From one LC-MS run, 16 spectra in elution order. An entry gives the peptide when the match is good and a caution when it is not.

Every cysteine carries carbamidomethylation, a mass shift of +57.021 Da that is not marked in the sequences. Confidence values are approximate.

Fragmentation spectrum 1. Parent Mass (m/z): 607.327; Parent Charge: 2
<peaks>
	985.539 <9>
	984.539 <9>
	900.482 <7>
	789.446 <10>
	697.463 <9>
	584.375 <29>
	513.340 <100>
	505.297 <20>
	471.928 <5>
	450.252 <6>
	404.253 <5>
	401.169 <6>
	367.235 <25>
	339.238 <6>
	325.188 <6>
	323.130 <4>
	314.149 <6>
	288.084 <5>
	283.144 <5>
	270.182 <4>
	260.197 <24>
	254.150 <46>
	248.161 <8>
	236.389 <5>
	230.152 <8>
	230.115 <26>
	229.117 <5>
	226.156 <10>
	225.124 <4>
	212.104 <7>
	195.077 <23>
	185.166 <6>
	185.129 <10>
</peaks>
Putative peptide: TQGDDLAPGVLK, probability 0.90
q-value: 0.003
Peptide ends: one end was not made by the enzyme
Fragment ions:
  260.197 y(2)+ +LK
  513.340 y(5)+ +PGV
  584.375 y(6)+ +A
  697.463 y(7)+ +L
  984.539 y(10)+ +GDD
  230.115 b(2)+ +TQ
  212.104 b(2)-H2O+
  185.129 int. LA
  229.117 int. DL
  254.150 int. PGV
  270.182 int. GVL
  288.084 int. GDD
  325.188 int. APGV
  367.235 int. PGVL
  401.169 int. GDDL
  985.539 y(10)+ isotope

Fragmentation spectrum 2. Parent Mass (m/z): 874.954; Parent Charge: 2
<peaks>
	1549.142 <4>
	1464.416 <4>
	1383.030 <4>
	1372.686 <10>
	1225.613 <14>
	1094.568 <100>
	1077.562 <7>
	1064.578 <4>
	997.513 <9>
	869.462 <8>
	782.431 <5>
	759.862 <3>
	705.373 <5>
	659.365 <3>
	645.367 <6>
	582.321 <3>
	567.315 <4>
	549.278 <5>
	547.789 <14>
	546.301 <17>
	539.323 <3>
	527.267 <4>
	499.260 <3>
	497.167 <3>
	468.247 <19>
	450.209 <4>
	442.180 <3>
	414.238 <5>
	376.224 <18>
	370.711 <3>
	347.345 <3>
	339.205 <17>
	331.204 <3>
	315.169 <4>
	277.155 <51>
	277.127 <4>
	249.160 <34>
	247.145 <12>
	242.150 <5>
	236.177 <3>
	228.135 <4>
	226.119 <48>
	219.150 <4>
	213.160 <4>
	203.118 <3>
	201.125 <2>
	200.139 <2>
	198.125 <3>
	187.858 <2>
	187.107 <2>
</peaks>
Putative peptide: YLVFMPGASHVGVSQR with an M+1 precursor, probability 0.99
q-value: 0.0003
Fragment ions:
  546.301 y(5)+
  645.367 y(6)+ +V
  782.431 y(7)+ +H
  869.462 y(8)+ +S
  997.513 y(10)+ +GA
  499.260 y(10)++
  1094.568 y(11)+ +P
  547.789 y(11)++
  1225.613 y(12)+ +M
  1372.686 y(13)+ +F
  277.155 b(2)+ +YL
  376.224 b(3)+ +V
  249.160 a(2)+
  187.107 int. VS
  213.160 int. LV
  219.150 int. VF-CO
  226.119 int. PGA
  247.145 int. VF
  315.169 int. VSQ
  450.209 int. PGASH
  549.278 int. PGASHV

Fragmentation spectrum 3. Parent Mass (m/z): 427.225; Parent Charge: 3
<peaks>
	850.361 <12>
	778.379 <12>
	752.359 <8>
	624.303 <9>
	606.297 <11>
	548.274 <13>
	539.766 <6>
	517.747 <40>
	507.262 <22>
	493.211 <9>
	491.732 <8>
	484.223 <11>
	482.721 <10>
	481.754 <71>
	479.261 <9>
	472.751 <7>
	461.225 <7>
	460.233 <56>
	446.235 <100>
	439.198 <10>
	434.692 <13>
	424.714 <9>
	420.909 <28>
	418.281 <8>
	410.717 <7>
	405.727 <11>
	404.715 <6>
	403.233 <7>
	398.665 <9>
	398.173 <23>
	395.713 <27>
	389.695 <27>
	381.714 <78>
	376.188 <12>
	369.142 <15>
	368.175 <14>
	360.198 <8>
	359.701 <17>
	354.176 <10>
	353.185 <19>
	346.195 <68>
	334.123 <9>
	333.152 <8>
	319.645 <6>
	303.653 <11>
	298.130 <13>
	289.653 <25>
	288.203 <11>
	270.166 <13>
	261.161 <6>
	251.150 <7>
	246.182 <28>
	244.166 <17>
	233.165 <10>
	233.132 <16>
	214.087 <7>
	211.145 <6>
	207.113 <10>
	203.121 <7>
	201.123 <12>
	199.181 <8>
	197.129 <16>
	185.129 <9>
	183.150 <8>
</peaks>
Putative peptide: not identified

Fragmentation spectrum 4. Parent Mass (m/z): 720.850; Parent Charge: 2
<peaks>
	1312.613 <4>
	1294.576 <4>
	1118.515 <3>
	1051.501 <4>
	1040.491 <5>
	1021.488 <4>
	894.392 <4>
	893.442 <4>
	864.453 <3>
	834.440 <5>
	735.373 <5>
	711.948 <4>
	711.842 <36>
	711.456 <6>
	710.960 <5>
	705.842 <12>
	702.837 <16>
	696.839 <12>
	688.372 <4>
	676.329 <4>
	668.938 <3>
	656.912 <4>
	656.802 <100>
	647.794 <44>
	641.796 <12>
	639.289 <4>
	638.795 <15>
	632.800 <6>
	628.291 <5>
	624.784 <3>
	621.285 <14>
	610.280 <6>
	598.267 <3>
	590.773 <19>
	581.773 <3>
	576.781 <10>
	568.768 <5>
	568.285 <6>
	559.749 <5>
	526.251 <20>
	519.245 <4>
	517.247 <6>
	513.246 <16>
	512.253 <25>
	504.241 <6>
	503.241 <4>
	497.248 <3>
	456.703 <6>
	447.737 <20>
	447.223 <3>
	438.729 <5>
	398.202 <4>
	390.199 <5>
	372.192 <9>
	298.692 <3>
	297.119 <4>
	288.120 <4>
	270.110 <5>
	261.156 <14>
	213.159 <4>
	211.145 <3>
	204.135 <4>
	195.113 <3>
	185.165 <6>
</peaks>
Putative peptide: ASEISALIVEEGGK + a calcium ion in place of two protons (+37.947 Da) (site open), probability 0.40
Fragment ions:
  204.135 y(2)+ +GK
  261.156 y(3)+ +G
  390.199 y(4)+ +E
  1040.491 y(10)+
  288.120 b(3)+ +ASE
  1051.501 b(10)+
  1294.576 b(13)+ +EGG
  372.192 y(4)-H2O+
  568.285 y(11)-H2O++
  676.329 y(13)-H2O++
  270.110 b(3)-H2O+
  711.842 precursor-H2O++

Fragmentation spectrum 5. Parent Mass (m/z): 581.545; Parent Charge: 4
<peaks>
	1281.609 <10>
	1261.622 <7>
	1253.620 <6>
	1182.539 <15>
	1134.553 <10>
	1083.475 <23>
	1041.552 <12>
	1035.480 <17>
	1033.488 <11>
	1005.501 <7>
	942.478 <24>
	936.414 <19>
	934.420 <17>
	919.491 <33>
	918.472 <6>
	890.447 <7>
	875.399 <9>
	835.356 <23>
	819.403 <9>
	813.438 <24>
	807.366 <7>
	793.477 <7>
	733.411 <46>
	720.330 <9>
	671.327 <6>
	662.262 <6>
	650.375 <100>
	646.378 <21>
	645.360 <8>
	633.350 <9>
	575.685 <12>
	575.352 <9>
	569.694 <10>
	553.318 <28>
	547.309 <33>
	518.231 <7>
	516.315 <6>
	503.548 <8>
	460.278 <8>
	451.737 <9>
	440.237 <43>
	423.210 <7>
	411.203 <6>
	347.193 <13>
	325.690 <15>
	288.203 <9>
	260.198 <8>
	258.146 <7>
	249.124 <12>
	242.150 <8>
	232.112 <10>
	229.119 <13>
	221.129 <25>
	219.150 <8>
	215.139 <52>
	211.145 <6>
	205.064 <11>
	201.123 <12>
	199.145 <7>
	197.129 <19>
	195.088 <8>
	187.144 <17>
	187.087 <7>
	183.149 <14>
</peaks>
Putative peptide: VEAAQATERRIAADIDDSELK with a sodium ion in place of a proton (+21.982 Da); the site is not settled, probability 0.30
Fragment ions:
  260.198 y(2)+ +LK
  819.403 y(7)+
  934.420 y(8)+ +D
  229.119 b(2)+ +VE
  671.327 b(7)+
  1134.553 b(10)+ +E[Cation:Na]RR
  440.237 b(12)+++ +IA
  201.123 a(2)+

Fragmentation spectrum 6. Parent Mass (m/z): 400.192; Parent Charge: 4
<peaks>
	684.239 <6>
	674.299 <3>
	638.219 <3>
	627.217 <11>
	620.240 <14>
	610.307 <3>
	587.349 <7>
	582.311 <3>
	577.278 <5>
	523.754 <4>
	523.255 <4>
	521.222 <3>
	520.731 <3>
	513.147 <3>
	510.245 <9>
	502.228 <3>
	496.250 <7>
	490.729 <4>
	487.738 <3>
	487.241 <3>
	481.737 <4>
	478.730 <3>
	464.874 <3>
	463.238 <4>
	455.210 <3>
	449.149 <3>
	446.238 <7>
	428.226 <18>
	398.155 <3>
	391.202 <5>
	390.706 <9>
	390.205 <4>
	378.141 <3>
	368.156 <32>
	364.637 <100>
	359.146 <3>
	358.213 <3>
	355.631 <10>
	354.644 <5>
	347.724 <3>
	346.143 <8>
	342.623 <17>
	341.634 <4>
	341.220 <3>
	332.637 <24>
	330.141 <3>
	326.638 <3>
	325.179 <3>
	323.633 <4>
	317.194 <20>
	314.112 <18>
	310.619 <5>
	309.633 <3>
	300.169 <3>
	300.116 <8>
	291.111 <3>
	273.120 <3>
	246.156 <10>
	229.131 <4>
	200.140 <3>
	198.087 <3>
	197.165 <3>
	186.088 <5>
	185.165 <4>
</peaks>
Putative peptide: unidentified

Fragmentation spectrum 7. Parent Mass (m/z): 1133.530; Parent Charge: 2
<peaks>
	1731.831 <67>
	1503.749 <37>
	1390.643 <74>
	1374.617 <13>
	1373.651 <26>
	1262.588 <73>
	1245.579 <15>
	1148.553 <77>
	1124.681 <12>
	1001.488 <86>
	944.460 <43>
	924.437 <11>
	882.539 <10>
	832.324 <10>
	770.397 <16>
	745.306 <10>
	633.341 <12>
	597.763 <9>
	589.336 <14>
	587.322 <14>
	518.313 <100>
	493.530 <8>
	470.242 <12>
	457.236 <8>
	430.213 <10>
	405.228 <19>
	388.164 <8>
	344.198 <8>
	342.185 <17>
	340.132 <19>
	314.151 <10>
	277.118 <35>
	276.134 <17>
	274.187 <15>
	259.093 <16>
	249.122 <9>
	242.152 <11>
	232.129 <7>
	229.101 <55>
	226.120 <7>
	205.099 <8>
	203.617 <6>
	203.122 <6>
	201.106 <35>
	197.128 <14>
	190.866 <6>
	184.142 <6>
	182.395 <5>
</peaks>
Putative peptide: AGFEEPMLQNFGSSHDIMVR with an M+1 precursor, probability 0.99
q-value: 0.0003
Fragment ions:
  274.187 y(2)+ +VR
  405.228 y(3)+ +M
  518.313 y(4)+ +I
  633.341 y(5)+ +D
  770.397 y(6)+ +H
  944.460 y(8)+ +SS
  1001.488 y(9)+ +G
  1148.553 y(10)+ +F
  1262.588 y(11)+ +N
  1390.643 y(12)+ +Q
  1503.749 y(13)+ +L
  1731.831 y(15)+ +PM
  276.134 b(3)+ +AGF
  1245.579 y(11)-NH3+
  201.106 int. PM-CO
  205.099 int. GF
  229.101 int. PM
  242.152 int. LQ
  249.122 int. FE-CO
  259.093 int. EE
  277.118 int. FE
  342.185 int. PML
  344.198 int. IMV
  470.242 int. PMLQ

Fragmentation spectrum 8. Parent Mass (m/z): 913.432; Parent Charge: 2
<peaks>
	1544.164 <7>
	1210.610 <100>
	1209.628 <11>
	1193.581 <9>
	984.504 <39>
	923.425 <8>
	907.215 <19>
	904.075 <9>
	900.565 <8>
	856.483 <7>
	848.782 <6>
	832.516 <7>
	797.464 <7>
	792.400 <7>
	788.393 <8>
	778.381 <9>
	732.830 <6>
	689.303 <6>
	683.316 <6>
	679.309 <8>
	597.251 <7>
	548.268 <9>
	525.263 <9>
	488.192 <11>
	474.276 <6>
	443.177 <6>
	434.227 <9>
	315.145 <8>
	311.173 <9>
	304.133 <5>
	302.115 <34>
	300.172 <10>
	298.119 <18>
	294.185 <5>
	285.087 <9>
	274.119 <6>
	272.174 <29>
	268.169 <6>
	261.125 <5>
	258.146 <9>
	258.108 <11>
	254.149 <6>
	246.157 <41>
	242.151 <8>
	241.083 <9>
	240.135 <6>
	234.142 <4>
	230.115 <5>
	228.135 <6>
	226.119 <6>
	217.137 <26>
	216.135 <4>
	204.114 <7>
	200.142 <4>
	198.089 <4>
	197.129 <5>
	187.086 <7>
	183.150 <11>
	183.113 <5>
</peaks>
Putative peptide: WDWQPEPVNEALN[Deamidated]AR, probability 0.98
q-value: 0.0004
Fragment ions:
  246.157 y(2)+ +AR
  474.276 y(4)+ +LN[Deamidated]
  788.393 y(7)+ +NEA
  984.504 y(9)+ +PV
  1210.610 y(11)+ +PE
  302.115 b(2)+ +WD
  488.192 b(3)+ +W
  548.268 y(10)-H2O++
  1193.581 y(11)-NH3+
  274.119 a(2)+
  311.173 int. PVN

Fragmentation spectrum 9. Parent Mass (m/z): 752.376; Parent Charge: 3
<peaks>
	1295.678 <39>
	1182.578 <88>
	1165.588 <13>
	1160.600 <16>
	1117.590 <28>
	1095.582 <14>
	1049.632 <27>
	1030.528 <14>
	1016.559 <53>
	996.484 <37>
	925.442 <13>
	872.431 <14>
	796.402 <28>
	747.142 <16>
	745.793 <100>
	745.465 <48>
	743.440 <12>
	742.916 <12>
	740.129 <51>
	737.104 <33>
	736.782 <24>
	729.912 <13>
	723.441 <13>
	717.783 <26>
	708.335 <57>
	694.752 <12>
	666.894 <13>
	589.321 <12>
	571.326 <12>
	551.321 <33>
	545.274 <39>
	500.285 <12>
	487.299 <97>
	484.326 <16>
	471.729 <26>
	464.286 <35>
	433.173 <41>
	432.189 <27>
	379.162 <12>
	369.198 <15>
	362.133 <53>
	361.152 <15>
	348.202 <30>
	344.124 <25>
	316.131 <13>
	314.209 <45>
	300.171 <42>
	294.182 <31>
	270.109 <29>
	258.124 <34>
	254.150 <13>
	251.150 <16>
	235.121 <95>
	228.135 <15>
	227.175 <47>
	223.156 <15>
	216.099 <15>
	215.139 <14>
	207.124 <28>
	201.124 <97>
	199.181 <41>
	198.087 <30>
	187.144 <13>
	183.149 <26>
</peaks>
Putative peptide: QSYALYPHLSVAENMSFGLK, probability 0.90
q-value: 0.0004
Peptide ends: one end was not made by the enzyme
Fragment ions:
  464.286 y(4)+
  551.321 y(5)+ +S
  796.402 y(7)+ +NM
  925.442 y(8)+ +E
  996.484 y(9)+ +A
  1182.578 y(11)+ +SV
  1295.678 y(12)+ +L
  216.099 b(2)+ +QS
  379.162 b(3)+ +Y
  198.087 b(2)-H2O+
  361.152 b(3)-H2O+
  362.133 b(3)-NH3+
  432.189 b(4)-H2O+
  433.173 b(4)-NH3+
  545.274 b(5)-H2O+
  708.335 b(6)-H2O+
  471.729 b(8)-H2O++
  348.202 int. PHL

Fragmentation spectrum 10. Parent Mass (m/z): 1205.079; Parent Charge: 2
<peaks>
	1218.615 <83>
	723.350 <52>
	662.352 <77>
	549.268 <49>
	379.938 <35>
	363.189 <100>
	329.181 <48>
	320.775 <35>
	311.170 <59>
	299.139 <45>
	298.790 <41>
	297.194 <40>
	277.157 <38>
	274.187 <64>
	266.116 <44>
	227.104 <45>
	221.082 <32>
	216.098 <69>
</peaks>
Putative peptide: NTLYTMGPSPEPNMTILWSEK, probability 0.90
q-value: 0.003
Peptide ends: one end was not made by the enzyme
Fragment ions:
  363.189 y(3)+ +SEK
  549.268 y(4)+ +W
  662.352 y(5)+ +L
  1218.615 y(10)+
  216.098 b(2)+ +NT
  329.181 b(3)+ +L
  311.170 b(3)-H2O+
  227.104 int. PE
  277.157 int. LY

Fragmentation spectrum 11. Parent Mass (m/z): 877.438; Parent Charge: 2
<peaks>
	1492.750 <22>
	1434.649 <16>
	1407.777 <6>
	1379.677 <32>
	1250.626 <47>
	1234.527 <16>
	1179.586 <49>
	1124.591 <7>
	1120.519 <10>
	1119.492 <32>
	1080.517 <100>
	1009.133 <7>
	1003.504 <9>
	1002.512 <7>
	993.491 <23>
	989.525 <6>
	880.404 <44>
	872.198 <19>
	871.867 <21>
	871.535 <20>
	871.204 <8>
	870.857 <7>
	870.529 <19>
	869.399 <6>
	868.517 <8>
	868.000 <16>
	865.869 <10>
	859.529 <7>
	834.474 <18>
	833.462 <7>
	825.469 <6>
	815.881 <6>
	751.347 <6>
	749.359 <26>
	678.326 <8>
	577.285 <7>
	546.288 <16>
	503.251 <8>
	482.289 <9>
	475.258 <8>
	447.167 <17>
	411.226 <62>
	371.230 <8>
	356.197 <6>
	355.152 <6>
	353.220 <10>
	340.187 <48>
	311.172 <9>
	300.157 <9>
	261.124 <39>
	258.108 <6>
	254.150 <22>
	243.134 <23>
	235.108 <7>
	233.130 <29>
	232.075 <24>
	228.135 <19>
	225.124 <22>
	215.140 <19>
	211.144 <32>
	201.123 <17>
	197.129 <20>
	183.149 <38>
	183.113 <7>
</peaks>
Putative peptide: YPLEAVSIMATICER with an M+1 precursor, probability 0.99
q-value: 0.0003
Fragment ions:
  577.285 y(4)+
  678.326 y(5)+ +T
  749.359 y(6)+ +A
  880.404 y(7)+ +M
  993.491 y(8)+ +I
  1080.517 y(9)+ +S
  1179.586 y(10)+ +V
  1250.626 y(11)+ +A
  1379.677 y(12)+ +E
  1492.750 y(13)+ +L
  261.124 b(2)+ +YP
  503.251 b(4)+ +LE
  447.167 y(3)-NH3+
  356.197 b(3)-H2O+
  233.130 a(2)+
  475.258 a(4)+
  300.157 int. EAV
  340.187 int. PLE
  371.230 int. AVSI
  411.226 int. PLEA

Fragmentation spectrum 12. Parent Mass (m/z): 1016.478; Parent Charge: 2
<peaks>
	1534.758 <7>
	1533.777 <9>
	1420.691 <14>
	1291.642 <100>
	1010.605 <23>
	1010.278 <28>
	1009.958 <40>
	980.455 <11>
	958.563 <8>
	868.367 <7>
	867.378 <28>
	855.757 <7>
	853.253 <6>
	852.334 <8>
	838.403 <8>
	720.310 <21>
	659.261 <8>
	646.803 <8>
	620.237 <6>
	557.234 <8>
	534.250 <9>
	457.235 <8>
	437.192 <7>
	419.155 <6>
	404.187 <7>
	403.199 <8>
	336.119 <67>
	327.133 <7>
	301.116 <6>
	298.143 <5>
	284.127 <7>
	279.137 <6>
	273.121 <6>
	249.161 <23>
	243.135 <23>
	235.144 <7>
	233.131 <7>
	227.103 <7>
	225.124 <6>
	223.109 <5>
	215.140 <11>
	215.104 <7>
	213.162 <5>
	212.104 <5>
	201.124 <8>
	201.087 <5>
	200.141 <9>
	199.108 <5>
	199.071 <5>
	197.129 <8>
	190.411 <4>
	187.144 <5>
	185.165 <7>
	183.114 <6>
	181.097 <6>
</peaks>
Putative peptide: DGYYLEPTILFGQ[Deamidated]NNMR, probability 0.60 or DGYYLEPTILFGQN[Deamidated]NMR, probability 0.25 or DGYYLEPTILFGQNN[Deamidated]MR, probability 0.10
Fragment ions for the first candidate:
  534.250 y(4)+
  720.310 y(6)+ +GQ[Deamidated]
  867.378 y(7)+ +F
  980.455 y(8)+ +L
  1291.642 y(11)+ +PTI
  1420.691 y(12)+ +E
  1533.777 y(13)+ +L
  336.119 b(3)+ +DGY
  301.116 int. GQ[Deamidated]N

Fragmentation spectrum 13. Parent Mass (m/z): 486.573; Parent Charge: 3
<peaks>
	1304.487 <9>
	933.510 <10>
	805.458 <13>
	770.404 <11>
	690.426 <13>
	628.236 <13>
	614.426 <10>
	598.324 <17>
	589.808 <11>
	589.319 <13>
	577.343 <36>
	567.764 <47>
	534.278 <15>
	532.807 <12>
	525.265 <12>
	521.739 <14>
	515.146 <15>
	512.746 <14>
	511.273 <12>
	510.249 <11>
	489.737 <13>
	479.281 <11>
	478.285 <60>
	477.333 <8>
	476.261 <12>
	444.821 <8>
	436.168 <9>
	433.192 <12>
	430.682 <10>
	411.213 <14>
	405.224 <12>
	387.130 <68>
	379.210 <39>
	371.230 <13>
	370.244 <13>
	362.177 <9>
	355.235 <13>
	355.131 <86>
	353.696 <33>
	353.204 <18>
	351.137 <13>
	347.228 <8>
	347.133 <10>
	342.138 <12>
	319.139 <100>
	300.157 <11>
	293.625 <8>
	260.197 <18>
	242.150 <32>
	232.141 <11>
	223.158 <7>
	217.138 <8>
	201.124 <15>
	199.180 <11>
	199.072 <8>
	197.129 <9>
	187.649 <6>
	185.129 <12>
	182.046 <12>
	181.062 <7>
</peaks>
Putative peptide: DM[Oxidation]MLLDALIQLK + a calcium ion in place of two protons (+37.947 Da) (site open), probability 0.25 or DMM[Oxidation]LLDALIQLK with a calcium ion in place of two protons (+37.947 Da); the site is not settled, probability 0.10
Fragment ions for the first candidate:
  260.197 y(2)+ +LK
  614.426 y(5)+ +LIQ
  476.261 y(8)++ +LD[Cation:Ca]A
  532.807 y(9)++ +L
  598.324 y(10)++ +M
  370.244 y(3)-H2O+
  371.230 y(3)-NH3+
  411.213 y(7)-NH3++
  933.510 y(8)-H2O+
  589.319 y(10)-H2O++
  589.808 y(10)-NH3++
  199.072 b(2)-CH4SO+

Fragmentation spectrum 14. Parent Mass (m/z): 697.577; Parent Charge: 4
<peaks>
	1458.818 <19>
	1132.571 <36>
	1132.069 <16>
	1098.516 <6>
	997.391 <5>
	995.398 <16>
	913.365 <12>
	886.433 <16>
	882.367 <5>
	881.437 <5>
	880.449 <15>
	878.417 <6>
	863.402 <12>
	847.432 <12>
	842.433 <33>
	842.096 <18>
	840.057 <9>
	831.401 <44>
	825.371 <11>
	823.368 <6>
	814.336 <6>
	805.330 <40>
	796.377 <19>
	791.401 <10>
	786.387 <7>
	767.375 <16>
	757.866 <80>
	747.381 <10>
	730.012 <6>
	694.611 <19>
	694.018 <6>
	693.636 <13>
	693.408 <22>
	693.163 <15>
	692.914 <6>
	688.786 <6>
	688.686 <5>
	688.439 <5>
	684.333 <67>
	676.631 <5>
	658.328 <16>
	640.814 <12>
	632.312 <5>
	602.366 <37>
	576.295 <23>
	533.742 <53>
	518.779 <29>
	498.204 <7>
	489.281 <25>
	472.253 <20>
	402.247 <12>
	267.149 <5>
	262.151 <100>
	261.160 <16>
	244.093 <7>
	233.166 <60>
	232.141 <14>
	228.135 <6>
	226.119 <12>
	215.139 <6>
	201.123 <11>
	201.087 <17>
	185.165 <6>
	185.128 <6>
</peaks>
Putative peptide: EAAESLFENLFFSEDRYDLSAVGR plus a sodium ion in place of a proton (+21.982 Da), site not determined, probability 0.90
Fragment ions:
  232.141 y(2)+ +GR
  402.247 y(4)+ +AV
  489.281 y(5)+ +S
  602.366 y(6)+ +L
  880.449 y(8)+ +YD
  518.779 y(9)++ +R
  576.295 y(10)++ +D
  640.814 y(11)++ +E
  684.333 y(12)++ +S
  757.866 y(13)++ +F
  831.401 y(14)++ +F
  767.375 y(19)+++
  796.377 y(20)+++ +S
  201.087 b(2)+ +EA
  472.253 y(5)-NH3+
  632.312 y(11)-NH3++
  995.398 b(9)-H2O+
  228.135 int. AVG

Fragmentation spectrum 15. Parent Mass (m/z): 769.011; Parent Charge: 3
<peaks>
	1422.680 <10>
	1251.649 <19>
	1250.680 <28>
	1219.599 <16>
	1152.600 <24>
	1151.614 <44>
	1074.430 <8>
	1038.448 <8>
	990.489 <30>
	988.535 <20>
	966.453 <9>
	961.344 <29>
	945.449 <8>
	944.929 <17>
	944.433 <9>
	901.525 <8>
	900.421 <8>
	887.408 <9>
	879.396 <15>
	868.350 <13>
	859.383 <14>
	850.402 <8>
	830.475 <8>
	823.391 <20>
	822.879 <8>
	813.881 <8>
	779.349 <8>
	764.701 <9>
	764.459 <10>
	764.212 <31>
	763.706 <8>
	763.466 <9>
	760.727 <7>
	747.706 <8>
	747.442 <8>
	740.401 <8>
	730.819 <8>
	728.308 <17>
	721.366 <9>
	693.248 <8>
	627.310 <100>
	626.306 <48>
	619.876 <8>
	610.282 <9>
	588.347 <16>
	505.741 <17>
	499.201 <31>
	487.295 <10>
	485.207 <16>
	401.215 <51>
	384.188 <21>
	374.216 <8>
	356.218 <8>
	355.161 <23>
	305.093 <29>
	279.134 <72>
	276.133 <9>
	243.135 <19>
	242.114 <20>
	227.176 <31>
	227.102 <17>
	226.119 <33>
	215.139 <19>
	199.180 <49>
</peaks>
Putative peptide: SGCLAVIEEVMLDEPQYWK with a calcium ion in place of two protons (+37.947 Da); the site is not settled, probability 0.40
Fragment ions:
  721.366 y(5)+
  850.402 y(6)+ +E
  859.383 y(13)++
  944.433 y(15)++ +AV
  305.093 b(3)+ +SGC
  868.350 b(8)+
  944.929 y(15)++ isotope

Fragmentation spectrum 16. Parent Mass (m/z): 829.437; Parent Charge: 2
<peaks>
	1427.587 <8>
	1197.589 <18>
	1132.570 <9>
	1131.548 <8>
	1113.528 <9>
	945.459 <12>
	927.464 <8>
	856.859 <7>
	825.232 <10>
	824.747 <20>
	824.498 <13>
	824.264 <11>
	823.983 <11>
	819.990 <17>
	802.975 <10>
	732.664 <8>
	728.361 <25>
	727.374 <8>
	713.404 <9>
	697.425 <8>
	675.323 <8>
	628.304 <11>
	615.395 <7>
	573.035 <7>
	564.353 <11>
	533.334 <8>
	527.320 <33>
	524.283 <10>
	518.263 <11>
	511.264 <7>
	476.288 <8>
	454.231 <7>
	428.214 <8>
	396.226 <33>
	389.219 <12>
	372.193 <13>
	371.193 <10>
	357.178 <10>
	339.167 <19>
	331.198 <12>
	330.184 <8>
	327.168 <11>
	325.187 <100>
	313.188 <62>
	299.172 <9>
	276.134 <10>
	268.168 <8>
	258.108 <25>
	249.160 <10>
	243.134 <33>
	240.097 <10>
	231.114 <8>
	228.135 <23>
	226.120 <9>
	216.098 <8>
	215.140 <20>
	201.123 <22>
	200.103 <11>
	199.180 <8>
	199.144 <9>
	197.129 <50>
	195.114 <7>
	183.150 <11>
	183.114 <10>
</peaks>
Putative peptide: QFLEQVAEWPVQAL, probability 0.85
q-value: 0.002
Peptide ends: one end was not made by the enzyme
Fragment ions:
  331.198 y(3)+ +QAL
  527.320 y(5)+ +PV
  713.404 y(6)+ +W
  276.134 b(2)+ +QF
  389.219 b(3)+ +L
  518.263 b(4)+ +E
  945.459 b(8)+
  1131.548 b(9)+ +W
  313.188 y(3)-H2O+
  372.193 b(3)-NH3+
  628.304 b(5)-H2O+
  727.374 b(6)-H2O+
  728.361 b(6)-NH3+
  927.464 b(8)-H2O+
  1113.528 b(9)-H2O+

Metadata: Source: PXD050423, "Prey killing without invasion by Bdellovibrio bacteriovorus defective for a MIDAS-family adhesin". Urea denaturation, TCEP reduction, chloroacetamide alkylation, LysC and trypsin digestion, C18 stage-tip desalting; nanoLC (C18, 120 min gradient) on Q Exactive, DDA, HCD. The sample: organism: Escherichia coli prey with Bdellovibrio bacteriovorus predator; strain: B. bacteriovorus HD100 Δbd0875 on E. coli S17-1; material: empty bdelloplasts enriched by Percoll gradient; genotype: predator deletion of bd0875 (MIDAS adhesin). The proteins underwent trypsin digestion. Instrument = Q Exactive; fragmentation = HCD.